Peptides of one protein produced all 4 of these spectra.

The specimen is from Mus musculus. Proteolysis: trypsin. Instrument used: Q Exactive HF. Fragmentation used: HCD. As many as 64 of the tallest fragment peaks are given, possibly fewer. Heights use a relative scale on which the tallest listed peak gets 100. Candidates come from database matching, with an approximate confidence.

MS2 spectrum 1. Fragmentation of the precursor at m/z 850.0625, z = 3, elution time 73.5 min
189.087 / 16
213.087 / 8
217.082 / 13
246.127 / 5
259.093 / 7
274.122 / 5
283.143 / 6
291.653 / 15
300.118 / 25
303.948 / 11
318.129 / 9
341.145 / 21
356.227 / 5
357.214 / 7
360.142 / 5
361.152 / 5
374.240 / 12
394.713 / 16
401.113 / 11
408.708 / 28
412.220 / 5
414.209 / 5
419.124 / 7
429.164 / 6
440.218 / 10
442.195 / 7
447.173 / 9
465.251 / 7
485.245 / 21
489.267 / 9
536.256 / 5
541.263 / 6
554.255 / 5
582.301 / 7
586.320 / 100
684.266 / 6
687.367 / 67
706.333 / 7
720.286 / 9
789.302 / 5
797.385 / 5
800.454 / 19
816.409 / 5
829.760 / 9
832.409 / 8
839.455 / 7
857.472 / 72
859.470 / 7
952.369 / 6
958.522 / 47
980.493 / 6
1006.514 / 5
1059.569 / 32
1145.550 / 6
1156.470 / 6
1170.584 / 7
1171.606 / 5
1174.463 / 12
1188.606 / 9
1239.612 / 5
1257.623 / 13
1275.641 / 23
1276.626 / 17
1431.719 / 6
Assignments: y3+ 374.240; y4+ 489.267; y5+ 586.320; y6+ 687.367; y7+ 800.454; y8+ 857.472; y9+ 958.522; y10+ 1059.569; y11+ 1188.606; y12+ 1275.641; b2+ 189.087; b3+ 318.129; b4+ 447.173; b6+ 720.286; b10+ 1174.463; y3-H2O+ 356.227; y3-NH3+ 357.214; y8-H2O+ 839.455; y12-H2O+ 1257.623; b3-H2O+ 300.118; b4-H2O+ 429.164; b7-H2O+ 789.302; b8-H2O+ 952.369; b10-H2O+ 1156.470; int. PD 213.087; int. SE 217.082; int. C(+57.02)L-CO 246.127; int. EE 259.093; int. C(+57.02)L 274.122; int. PDQ 341.145; int. TEE 360.142; int. C(+57.02)LS 361.152; int. EEC(+57.02)-H2O 401.113; int. EEC(+57.02) 419.124; int. TPDQ 442.195
Sequence: STEEC(+57.02)LSYFGVSETTGLTPDQVK
Conf.: 0.99

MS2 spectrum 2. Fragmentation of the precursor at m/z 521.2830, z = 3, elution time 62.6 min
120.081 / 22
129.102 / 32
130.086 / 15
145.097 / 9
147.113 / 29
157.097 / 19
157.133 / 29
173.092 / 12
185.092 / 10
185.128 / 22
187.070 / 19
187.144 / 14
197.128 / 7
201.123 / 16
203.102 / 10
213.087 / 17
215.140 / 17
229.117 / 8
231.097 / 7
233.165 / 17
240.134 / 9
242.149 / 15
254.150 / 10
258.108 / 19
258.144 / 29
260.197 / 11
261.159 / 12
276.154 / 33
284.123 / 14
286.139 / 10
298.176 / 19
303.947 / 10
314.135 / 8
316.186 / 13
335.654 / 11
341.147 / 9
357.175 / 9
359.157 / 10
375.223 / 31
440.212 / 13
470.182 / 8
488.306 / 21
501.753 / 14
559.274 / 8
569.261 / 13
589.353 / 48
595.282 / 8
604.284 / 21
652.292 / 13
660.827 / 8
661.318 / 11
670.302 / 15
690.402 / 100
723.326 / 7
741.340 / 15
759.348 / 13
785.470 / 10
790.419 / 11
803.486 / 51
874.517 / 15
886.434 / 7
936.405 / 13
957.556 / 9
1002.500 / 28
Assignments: y1+ 147.113; y2+ 276.154; y3+ 375.223; y4+ 488.306; y5+ 589.353; y6+ 690.402; y7+ 803.486; y8+ 874.517; b2+ 157.097; b3+ 286.139; b4+ 357.175; b8+ 759.348; y1-NH3+ 130.086; y7-H2O+ 785.470; y9-H2O+ 957.556; b5-H2O+ 440.212; b6-H2O+ 569.261; b7-H2O+ 670.302; b8-H2O+ 741.340; a2+ 129.102; a3+ 258.144; int. AT-CO 145.097; int. AL-CO 157.133; int. AT 173.092; int. TT-H2O 185.092; int. AL 185.128; int. GE 187.070; int. LT-CO 187.144; int. LT-H2O 197.128; int. VE-CO 201.123; int. TT 203.102; int. TE-H2O 213.087; int. LT 215.140; int. VE 229.117; int. TE 231.097; int. GEA 258.108; int. LTT-H2O 298.176; int. LTT 316.186; int. GEAT 359.157
Sequence: VGEATETALTTLVEK
Conf.: 0.99

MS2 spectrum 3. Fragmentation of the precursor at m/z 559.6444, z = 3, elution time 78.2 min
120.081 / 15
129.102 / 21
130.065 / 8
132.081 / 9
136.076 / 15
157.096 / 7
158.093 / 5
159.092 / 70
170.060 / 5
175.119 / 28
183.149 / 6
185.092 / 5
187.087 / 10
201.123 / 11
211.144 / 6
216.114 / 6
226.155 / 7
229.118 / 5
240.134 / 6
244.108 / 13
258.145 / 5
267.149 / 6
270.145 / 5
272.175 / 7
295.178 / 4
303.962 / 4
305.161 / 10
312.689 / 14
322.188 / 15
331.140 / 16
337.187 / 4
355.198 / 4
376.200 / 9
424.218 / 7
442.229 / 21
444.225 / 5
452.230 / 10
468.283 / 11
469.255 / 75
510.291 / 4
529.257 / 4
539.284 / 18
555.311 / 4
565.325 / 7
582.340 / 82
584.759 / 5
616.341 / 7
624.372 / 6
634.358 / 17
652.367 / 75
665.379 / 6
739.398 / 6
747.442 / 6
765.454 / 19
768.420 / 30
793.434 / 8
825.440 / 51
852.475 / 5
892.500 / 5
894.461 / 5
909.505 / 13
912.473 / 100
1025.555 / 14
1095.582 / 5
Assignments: y1+ 175.119; y2+ 322.188; y3+ 469.255; y4+ 582.340; y5+ 768.420; y6+ 825.440; y7+ 912.473; y8+ 1025.555; b2+ 185.092; b3++ 157.096; b4+ 442.229; b5+ 539.284; b5++ 270.145; b6+ 652.367; b7+ 765.454; b8+ 852.475; b9+ 909.505; b10+ 1095.582; y1-NH3+ 158.093; y2-NH3+ 305.161; y3-NH3+ 452.230; y5-NH3++ 376.200; y7-H2O+ 894.461; b3-H2O+ 295.178; b4-H2O+ 424.218; b6-H2O+ 634.358; b7-H2O+ 747.442; a6+ 624.372; int. PL-CO 183.149; int. IS 201.123; int. PL 211.144; int. GW-CO 216.114; int. PK 226.155; int. KE-H2O 240.134; int. GW 244.108; int. KE 258.145; int. SGW 331.140; int. PKE-H2O 337.187; int. PKE 355.198; int. ISGW 444.225; int. KEPL 468.283; imm F 120.081; imm W 159.092
Sequence: SPKEPLISGWLFFR
Conf.: 0.99

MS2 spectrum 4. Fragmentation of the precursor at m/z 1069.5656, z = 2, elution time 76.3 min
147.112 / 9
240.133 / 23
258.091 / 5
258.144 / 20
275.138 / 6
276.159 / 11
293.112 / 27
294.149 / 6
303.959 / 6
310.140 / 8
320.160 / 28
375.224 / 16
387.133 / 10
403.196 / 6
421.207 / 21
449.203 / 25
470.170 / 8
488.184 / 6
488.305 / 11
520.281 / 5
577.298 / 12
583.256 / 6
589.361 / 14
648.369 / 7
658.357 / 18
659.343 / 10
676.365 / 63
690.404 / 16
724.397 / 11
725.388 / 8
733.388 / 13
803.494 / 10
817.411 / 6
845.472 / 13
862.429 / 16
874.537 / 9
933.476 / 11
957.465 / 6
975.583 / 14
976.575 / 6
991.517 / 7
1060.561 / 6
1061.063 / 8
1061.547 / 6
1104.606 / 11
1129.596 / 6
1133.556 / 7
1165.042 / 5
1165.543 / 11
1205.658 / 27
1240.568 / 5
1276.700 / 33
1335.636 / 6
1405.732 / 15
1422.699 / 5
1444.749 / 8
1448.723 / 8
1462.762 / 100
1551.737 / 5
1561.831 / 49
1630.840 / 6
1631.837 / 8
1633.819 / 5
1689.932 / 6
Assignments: y1+ 147.112; y2+ 276.159; y3+ 375.224; y4+ 488.305; y5+ 589.361; y6+ 690.404; y7+ 803.494; y8+ 874.537; y9+ 975.583; y10+ 1104.606; y11+ 1205.658; y12+ 1276.700; y13+ 1405.732; y14+ 1462.762; y15+ 1561.831; y16+ 1689.932; y16++ 845.472; y18++ 991.517; b3+ 320.160; b4+ 449.203; b5+ 577.298; b6+ 676.365; b7+ 733.388; b8+ 862.429; b9+ 933.476; b13+ 1335.636; b14+ 1448.723; y2-H2O+ 258.144; y14-H2O+ 1444.749; b6-H2O+ 658.357; b6-NH3+ 659.343; b16-NH3+ 1633.819; b16-NH3++ 817.411; a4+ 421.207; a6+ 648.369; parent-H2O++ 1060.561; parent-NH3++ 1061.063; int. YE 293.112
Sequence: GVYEKVGEATETALTTLVEK
Conf.: 0.99

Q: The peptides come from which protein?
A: Sarcoplasmic/endoplasmic reticulum calcium ATPase 1 (Atp2a1, Q8R429).

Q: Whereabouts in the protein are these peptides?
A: STEECLSYFGVSETTGLTPDQVK (8-30), GVYEKVGEATETALTTLVEK (432-451), VGEATETALTTLVEK (437-451), SPKEPLISGWLFFR (823-836).

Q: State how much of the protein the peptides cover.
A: 57 of 994 residues (6%).